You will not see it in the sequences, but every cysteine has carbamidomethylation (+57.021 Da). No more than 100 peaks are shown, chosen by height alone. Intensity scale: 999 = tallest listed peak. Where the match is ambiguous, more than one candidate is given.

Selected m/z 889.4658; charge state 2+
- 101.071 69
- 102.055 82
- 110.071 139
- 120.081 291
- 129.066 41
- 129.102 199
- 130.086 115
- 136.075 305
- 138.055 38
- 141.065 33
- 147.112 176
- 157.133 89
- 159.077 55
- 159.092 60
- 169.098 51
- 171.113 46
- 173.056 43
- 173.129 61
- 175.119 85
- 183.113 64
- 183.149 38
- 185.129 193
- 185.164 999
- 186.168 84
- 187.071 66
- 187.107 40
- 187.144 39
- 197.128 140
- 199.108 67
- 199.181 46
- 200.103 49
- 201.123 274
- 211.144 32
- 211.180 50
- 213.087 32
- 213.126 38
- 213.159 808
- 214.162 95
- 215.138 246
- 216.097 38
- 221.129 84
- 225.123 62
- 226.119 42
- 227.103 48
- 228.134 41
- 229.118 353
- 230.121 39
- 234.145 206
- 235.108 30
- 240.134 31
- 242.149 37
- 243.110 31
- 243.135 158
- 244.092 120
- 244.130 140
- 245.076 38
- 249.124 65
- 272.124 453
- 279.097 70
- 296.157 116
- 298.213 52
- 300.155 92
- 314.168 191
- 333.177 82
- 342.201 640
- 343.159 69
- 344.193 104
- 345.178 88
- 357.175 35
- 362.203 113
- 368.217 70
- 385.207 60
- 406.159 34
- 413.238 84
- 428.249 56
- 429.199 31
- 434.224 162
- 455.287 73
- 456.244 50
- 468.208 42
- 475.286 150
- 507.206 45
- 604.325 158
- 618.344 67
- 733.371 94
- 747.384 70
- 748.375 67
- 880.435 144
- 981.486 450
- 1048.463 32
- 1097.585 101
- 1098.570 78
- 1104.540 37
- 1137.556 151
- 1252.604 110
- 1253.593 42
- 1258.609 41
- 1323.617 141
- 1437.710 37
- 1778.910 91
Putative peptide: LVELADGVTFEELQSK
Conf.: confident
Other contenders: none in contention
Modifications: none; Molecular formula: C79H128N18O28; Calculated monoisotopic mass: 1776.9145 Da; Share of listed intensity explained: 71%; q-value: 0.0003; Stretches of unproven order: L1-V2, D6-V8
Identified fragments: 101.07 (imm. Q); 102.06 (imm. E); 120.08 (imm. F); 129.10 (y(1)-H2O); 130.09 (y(1)-NH3); 147.11 (y(1)); 157.13 (LA-CO internal); 159.08 (AD-CO internal); 173.06 (DG internal); 173.13 (VT-CO internal); 183.11 (VT-H2O internal); 185.13 (LA internal); 185.16 (a(2)); 186.17 (a(2) isotope); 187.07 (AD internal); 201.12 (VT internal); 213.16 (b(2)); 214.16 (b(2) isotope); 215.14 (EL-CO internal); 216.10 (QS internal); 221.13 (TF-CO internal); 225.12 (EL-H2O internal); 229.12 (VE internal); 230.12 (VE internal isotope); 234.15 (y(2)); 242.15 (LQ internal); 243.14 (EL internal); 244.09 (ADG internal); 249.12 (TF internal); 272.12 (DGV internal); 296.16 (ELA-H2O internal); 300.16 (LAD internal); 314.17 (ELA internal); 342.20 (b(3)); 343.16 (ADGV internal); 344.19 (y(3)-H2O); 345.18 (y(3)-NH3); 357.18 (LADG internal); 362.20 (y(3)); 406.16 (FEE internal); 413.24 (VELA internal); 429.20 (ELAD internal); 455.29 (b(4)); 475.29 (y(4)); 507.21 (TFEE internal); 604.33 (y(5)); 733.37 (y(6)); 880.44 (y(7)); 981.49 (y(8)); 1252.60 (y(11))

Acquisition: Cleavage enzyme: trypsin. The instrument was Q Exactive. The software merged each recognised isotope cluster into one peak at charge 1.